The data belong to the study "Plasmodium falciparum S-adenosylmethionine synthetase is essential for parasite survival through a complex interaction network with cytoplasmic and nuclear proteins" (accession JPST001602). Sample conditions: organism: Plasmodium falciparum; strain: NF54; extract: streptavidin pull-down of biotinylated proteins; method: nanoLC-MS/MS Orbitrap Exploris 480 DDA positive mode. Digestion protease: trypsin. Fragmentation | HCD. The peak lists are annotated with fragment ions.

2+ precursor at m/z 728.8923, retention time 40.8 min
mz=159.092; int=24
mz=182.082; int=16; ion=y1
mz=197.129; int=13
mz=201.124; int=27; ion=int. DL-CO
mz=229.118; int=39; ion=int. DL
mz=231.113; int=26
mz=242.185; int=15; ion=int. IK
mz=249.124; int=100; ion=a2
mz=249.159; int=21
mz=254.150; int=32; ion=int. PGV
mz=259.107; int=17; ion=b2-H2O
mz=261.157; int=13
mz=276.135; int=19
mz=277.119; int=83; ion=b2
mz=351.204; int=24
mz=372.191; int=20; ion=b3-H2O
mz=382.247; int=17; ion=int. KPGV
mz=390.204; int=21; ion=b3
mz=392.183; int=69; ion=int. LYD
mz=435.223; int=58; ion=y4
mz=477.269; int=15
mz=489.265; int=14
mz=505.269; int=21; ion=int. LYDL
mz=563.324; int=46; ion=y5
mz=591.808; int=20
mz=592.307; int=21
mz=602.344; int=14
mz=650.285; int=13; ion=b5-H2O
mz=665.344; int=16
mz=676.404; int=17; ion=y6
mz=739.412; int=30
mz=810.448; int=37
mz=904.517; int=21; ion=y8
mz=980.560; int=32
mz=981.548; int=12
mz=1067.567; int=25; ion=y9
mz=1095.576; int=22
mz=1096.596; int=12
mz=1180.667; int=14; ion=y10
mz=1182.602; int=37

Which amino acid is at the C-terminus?
Tyrosine, written Y.

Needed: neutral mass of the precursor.
Neutral mass = 2 × (m/z − 1.00728) = 1455.770 Da.

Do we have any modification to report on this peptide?
Modifications to report: none.

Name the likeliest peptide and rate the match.
EFLYDLIKPGVY
Match confidence: 99%
Also possible: none

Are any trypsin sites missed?
There are none.

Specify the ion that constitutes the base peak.
It is a2 at m/z 249.124: the first 2 residues (EF), charge 1+, minus CO.

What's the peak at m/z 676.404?
The peak at m/z 676.404 comes from y6, that is, the last 6 residues (IKPGVY), charge 1+.

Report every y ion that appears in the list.
y1, y4, y5, y6, y8, y9 and y10.